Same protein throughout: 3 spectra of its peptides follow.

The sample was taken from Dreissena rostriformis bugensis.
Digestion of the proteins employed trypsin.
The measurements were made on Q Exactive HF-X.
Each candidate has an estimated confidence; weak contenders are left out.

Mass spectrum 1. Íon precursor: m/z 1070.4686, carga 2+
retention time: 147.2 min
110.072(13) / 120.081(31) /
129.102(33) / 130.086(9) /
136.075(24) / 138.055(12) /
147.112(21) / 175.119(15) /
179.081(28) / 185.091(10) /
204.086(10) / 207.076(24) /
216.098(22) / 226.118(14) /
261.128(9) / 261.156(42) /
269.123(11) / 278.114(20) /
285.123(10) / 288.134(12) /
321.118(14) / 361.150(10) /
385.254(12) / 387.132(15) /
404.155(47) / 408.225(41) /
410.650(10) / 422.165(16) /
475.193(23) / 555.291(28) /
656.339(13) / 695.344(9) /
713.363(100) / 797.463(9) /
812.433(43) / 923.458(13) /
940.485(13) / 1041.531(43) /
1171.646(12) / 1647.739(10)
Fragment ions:
147.112: y1
261.156: y2
408.225: y3
555.291: y4
656.339: y5
713.363: y6
812.433: y7
940.485: y8
1041.531: y9
1647.739: y14
207.076: b1
321.118: b2
422.165: b3
129.102: y1-H2O
130.086: y1-NH3
695.344: y6-H2O
923.458: y8-NH3
404.155: b3-H2O
475.193: b4-H2O
179.081: a1
216.098: internal NT
120.081: F immonium
136.075: Y immonium
Best candidate: (carb)-YNTADDDNFTQVGTFFNK
Probability correct: 0.90

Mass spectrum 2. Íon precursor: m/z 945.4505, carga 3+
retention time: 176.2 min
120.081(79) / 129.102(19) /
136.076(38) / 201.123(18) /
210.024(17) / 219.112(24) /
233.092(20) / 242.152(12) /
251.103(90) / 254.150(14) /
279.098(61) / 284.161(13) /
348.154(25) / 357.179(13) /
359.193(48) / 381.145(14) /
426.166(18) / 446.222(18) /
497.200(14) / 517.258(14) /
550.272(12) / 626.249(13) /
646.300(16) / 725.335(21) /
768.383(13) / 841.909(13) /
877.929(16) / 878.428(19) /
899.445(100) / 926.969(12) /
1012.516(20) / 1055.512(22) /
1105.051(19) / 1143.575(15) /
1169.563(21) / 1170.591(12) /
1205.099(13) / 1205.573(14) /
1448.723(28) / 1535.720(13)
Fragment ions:
359.193: y3
446.222: y4
517.258: y5
646.300: y6
899.445: y9
1012.516: y10
1143.575: y11
1448.723: y14
768.383: y15^2+
841.909: y16^2+
926.969: y18^2+
1055.512: y20^2+
1105.051: y21^2+
1169.563: y22^2+
1205.099: y23^2+
279.098: b2
426.166: b3
497.200: b4
626.249: b5
129.102: y1-H2O
251.103: a2
219.112: internal FA
254.150: internal PGV
348.154: internal FAE
357.179: internal VEQ
120.081: F immonium
136.076: Y immonium
Best candidate: N(deam)YFAEVEQVAFSPAHMIPGVEASPDK
Probability correct: 0.98

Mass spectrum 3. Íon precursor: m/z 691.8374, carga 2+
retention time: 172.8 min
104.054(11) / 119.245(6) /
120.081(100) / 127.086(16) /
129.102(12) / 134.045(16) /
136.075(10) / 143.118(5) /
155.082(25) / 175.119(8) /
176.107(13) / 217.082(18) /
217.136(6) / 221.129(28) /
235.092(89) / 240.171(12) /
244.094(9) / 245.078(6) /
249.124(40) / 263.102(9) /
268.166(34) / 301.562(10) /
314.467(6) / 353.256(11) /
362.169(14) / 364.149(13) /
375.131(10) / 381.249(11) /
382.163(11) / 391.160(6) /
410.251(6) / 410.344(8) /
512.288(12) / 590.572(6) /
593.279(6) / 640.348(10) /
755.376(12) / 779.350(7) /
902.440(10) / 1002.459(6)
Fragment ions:
134.045: y1
235.092: y2
382.163: y3
155.082: b2
268.166: b3
381.249: b4
512.288: b5
640.348: b6
755.376: b7
902.440: b8
217.082: y2-H2O
364.149: y3-H2O
127.086: a2
240.171: a3
353.256: a4
221.129: internal FT-CO
244.094: internal QD
249.124: internal FT
263.102: internal DF
362.169: internal DFV
375.131: internal MQD
391.160: internal QDF
104.054: M immonium
120.081: F immonium
Best candidate: GPLLMQDFVFTD
Probability correct: 0.99

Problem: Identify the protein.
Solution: Catalase (DPMN_042143, A0A9D4HWP6, Dreissena polymorpha).

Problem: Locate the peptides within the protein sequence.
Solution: GPLLMQDFVFTD (45-56), NYFAEVEQVAFSPAHMIPGVEASPDK (321-346), YNTADDDNFTQVGTFFNK (430-447).

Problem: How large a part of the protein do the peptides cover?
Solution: Together they cover 56 out of 510 residues (11%).